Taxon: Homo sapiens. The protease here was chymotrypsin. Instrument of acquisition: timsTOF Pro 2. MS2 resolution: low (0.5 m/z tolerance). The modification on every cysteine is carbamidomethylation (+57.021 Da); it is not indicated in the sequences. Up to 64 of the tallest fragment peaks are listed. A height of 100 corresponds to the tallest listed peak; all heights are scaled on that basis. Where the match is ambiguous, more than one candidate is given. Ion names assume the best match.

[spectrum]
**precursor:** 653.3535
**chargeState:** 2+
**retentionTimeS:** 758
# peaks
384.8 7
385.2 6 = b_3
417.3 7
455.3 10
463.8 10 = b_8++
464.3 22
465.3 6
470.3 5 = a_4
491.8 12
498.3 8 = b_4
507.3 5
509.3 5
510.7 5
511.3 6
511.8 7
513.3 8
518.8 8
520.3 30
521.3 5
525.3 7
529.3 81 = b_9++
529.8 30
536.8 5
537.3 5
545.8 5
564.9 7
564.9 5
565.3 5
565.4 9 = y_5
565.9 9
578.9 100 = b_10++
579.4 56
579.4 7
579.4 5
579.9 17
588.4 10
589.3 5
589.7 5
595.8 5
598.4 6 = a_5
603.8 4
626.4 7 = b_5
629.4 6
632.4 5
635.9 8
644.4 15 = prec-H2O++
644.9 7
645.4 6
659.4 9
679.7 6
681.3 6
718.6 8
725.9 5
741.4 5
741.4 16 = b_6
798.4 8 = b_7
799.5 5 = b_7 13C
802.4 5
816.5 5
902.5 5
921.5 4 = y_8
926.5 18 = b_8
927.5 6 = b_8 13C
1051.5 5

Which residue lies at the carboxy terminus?
Methionine, i.e. M.

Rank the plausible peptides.
VREIKDGKMVM (confidence 0.99)

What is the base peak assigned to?
m/z 578.9, ion b_10++, the first 10 residues (VREIKDGKMV), charge 2+.

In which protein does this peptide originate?
Fatty acid-binding protein, brain (FABP7, O15540), residues 106 to 116.

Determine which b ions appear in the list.
b3, b4, b5, b6, b7, b8, b9 and b10.